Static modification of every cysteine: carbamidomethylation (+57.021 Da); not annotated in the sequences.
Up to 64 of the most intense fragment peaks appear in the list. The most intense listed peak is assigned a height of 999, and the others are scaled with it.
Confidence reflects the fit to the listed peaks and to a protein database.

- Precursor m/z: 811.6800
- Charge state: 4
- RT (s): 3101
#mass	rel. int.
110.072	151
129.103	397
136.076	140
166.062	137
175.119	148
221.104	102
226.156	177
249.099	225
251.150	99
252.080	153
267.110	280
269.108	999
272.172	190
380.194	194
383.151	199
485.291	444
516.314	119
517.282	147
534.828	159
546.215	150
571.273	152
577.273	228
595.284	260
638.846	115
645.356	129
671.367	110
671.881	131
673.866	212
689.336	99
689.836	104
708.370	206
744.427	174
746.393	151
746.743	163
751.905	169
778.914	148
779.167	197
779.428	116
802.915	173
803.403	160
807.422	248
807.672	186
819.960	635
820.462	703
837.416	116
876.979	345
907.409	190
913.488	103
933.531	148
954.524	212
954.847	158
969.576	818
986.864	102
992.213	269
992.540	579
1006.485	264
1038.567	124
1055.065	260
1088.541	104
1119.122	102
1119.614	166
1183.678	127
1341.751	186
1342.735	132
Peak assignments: y1 175.119, y4 516.314, y5 645.356, y6 744.427, y8 969.576, y8^2 485.291, y9^2 534.828, y10 1183.678, y12 1341.751, y12^2 671.367, y15^2 819.960, y16^2 876.979, y17^2 933.531, y19^2 1055.065, y20^2 1119.122, y21^3 779.428, y26^3 992.213, b2 269.108, b3 383.151, b4 546.215, b7 907.409, b8 1006.485, b11^2 689.336, int. PK 226.156, int. PSLSAD 571.273, immonium H 110.072, immonium Y 136.076, b11^2 13C 689.836, y15^2 13C 820.462, y26^3 13C 992.540
Candidate: MHNYFTLVKNEINPSLSADVPKVEVLER picked at isotope +1
Posterior probability: 90%
Modified residues: none | Chemical formula: C145H232N38O44S | Theoretical neutral mass: 3241.6805 Da | Share of listed intensity explained: 58%

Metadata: The sample is from Homo sapiens. For digestion, trypsin was used. Ion dissociation was performed by HCD.